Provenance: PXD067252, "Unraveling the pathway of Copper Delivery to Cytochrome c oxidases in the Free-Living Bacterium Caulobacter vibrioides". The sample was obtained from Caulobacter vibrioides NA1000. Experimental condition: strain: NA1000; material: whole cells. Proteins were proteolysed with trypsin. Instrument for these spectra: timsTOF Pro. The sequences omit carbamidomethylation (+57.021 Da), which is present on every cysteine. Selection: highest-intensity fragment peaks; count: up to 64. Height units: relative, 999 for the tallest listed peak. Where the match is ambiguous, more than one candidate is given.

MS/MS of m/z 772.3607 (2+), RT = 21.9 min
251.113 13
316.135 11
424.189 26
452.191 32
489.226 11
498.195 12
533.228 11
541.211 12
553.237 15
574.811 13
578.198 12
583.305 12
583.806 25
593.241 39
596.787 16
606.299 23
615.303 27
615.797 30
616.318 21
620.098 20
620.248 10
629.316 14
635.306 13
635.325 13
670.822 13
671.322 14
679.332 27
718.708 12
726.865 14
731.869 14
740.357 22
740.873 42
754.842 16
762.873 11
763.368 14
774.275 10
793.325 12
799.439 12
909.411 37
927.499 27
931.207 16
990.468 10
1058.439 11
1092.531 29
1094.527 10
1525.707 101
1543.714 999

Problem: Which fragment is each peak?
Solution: 452.19 = b4, 553.24 = b5, 583.31 = y10-CH4SO++, 593.24 = b10++, 606.30 = y10-H2O++, 615.30 = y10++, 620.25 = b11-NH3++, 635.33 = y5, 670.82 = y11-NH3++, 671.32 = y11-NH3++ isotope, 679.33 = y11++, 763.37 = p-H2O++, 793.33 = b7-NH3, 799.44 = y7-CH4SO, 909.41 = b8, 927.50 = y8-CH4SO, 1092.53 = y9, 1543.71 = p

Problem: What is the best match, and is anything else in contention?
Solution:
- DAQHTQEVM(ox)EALR - 0.99

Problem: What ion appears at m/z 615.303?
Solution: mz=615.303; ion=y10++; description=the last 10 residues (HTQEVMEALR), charge 2+

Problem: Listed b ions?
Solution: b4, b5, b8 and b10.

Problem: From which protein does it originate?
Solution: L-threonine dehydratase catabolic TdcB (CCNA_03750, A0A0H3CE74), residues 379 to 391.